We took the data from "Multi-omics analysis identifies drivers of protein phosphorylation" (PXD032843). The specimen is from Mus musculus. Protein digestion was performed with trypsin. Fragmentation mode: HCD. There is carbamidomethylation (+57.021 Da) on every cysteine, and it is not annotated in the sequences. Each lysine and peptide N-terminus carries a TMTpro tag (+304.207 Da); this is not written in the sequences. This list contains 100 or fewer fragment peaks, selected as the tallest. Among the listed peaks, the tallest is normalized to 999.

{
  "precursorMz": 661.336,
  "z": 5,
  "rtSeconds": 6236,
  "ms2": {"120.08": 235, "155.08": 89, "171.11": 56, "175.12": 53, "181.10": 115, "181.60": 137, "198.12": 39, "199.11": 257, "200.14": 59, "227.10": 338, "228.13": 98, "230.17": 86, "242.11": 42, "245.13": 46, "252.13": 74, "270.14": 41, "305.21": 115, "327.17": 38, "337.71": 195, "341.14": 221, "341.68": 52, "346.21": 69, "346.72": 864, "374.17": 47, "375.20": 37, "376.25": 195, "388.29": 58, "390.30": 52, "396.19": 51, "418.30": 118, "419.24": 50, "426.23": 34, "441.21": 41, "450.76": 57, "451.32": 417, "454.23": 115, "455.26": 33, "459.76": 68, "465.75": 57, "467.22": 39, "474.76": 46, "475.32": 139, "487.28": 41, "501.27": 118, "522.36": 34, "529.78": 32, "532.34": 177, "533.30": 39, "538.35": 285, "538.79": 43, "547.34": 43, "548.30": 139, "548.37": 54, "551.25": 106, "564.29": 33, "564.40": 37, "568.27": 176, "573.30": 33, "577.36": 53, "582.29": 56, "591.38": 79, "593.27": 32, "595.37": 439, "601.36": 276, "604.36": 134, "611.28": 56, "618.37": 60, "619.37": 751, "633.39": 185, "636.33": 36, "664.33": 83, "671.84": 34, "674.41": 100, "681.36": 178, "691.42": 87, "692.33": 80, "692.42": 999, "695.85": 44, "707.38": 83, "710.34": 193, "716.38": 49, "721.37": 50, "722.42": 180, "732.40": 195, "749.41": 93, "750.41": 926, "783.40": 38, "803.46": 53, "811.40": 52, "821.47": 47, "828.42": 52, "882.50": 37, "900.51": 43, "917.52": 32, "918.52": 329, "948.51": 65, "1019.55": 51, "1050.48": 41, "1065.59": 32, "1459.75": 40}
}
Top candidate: AVGSMPTAGS[Phospho]AGSVPENLNLFPEPGSK
Match confidence: fairly high, 85%
Other contenders: AVGSMPTAGSAGS[Phospho]VPENLNLFPEPGSK [very low, 15%]
Chemical formula: C129[13C]14H231N32[15N]4O48PS
Calculated monoisotopic mass: 3301.6551 Da
Bonds covered: 14 of 26
Protein's organism: Mus musculus
Measured neutral mass: 3301.644 Da
Stretches of unproven order: P6-T7, G9-L20
Matched peaks (best match): 120.08 is immonium F; 155.08 is int(PG); 171.11 is int(PT-28); 181.10 is int(PT-18); 199.11 is int(PT); 200.14 is int(NL-28); 227.10 is int(PE); 228.13 is int(NL); 242.11 is int(PGS); 245.13 is int(FP); 252.13 is int(PTA-18); 270.14 is int(PTA); 305.21 is intact tag; 327.17 is int(PTAG); 337.71 is y4-18^2; 341.14 is int(PEN); 346.72 is y4^2; 374.17 is int(FPE); 375.20 is int(NLF); 376.25 is b1; 450.76 is y6-18^2; 451.32 is y1; 454.23 is int(PENL); 455.26 is int(NLNL); 459.76 is y6^2; 475.32 is b2; 532.34 is b3; 533.30 is y7^2; 538.35 is y2; 568.27 is int(PENLN); 577.36 is y3-18; 591.38 is a4; 595.37 is y3; 601.36 is b4-18; 619.37 is b4; 674.41 is y4-18; 681.36 is int(PENLNL); 692.42 is y4; 722.42 is a5; 732.40 is b5-18; 750.41 is b5; 803.46 is y5-18; 821.47 is y5; 900.51 is y6-18; 918.52 is y6; 948.51 is b7; 1019.55 is b8; 1065.59 is y7; 1459.75 is b14-98